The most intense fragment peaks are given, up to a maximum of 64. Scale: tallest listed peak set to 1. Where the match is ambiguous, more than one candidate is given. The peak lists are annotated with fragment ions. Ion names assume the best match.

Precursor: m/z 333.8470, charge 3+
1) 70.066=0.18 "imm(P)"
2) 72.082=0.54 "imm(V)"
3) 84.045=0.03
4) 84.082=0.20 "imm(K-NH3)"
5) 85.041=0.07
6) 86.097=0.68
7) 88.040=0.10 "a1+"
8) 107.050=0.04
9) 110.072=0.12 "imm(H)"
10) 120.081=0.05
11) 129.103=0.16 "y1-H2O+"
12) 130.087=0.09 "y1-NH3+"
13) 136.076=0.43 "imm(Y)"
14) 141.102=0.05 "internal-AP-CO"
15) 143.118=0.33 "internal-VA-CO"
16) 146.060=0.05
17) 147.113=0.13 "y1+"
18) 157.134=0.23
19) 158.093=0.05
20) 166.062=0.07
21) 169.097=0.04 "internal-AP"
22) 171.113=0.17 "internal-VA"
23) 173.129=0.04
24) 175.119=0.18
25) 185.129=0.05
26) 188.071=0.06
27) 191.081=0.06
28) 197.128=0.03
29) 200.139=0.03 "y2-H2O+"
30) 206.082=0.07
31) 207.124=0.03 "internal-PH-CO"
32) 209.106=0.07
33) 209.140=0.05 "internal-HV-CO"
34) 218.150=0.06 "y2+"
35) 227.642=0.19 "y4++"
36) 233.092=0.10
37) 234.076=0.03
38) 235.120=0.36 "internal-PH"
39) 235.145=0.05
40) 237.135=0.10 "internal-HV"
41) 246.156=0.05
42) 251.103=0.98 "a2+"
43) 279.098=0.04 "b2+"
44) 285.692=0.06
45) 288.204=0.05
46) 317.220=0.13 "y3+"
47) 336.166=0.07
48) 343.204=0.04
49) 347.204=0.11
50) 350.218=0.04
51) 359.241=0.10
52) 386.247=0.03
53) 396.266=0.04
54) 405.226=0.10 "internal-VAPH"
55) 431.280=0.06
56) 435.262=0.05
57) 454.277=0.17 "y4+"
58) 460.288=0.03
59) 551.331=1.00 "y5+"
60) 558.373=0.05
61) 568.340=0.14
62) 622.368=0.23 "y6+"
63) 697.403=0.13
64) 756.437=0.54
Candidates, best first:
- DYVAPHVAK [99%]
Mods: none; Elemental formula: C46H70N12O13; Mass error: +0.6 ppm; Matched intensity: 63%; Bond coverage: 7 of 8; Protein match: AAA+ ATPase domain-containing protein (SMACR_01825, A0A8S9A5U2); Protein positions: 30-38; Organism: Sordaria macrospora; Neutral mass: 998.519 Da; Order not fixed by the main ion series: D1-Y2

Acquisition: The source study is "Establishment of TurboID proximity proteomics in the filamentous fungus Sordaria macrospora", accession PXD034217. The sample was prepared from Sordaria macrospora. Conditions of this sample: material: mycelium; medium: Sordaria Westergaard's medium with 50 nM biotin and 40 mg/L arginine; time: 4 days growth; treatment: biotin boost 10 µM, 30 min; extract: biotin affinity purification (Strep-Tactin). Protease used: trypsin. Acquisition instrument: Q Exactive HF. Fragments with a clear isotope pattern were recalculated as singly charged ions.